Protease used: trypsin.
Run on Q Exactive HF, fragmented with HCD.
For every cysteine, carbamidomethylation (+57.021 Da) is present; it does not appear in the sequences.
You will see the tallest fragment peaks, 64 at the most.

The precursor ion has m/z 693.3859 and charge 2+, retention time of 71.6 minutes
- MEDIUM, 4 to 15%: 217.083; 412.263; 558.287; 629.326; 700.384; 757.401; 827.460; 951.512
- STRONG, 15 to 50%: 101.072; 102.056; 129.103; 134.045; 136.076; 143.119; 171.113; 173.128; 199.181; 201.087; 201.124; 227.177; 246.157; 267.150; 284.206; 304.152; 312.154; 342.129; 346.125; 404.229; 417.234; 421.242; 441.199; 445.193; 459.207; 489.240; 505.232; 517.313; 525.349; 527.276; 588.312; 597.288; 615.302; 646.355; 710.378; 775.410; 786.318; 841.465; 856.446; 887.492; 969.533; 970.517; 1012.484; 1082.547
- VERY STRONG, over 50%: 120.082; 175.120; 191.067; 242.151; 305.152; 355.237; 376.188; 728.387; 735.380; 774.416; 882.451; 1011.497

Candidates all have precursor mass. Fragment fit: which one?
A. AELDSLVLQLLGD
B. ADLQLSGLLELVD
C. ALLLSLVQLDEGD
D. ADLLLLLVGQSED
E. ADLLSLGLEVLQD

A. In terms of matched b and y ions, the counts are 9 for A, 1 for B, 2 for C, 1 for D and 1 for E.

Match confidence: almost certain
Fragment matches: 134.045 [y1+]; 191.067 [y2+]; 304.152 [y3+]; 417.234 [y4+]; 201.087 [b2+]; 629.326 [b6+]; 728.387 [b7+]; 841.465 [b8+]; 969.533 [b9+]; 527.276 [y5-H2O+]; 710.378 [b7-H2O+]; 951.512 [b9-H2O+]; 101.072 [imm Q]; 102.056 [imm E]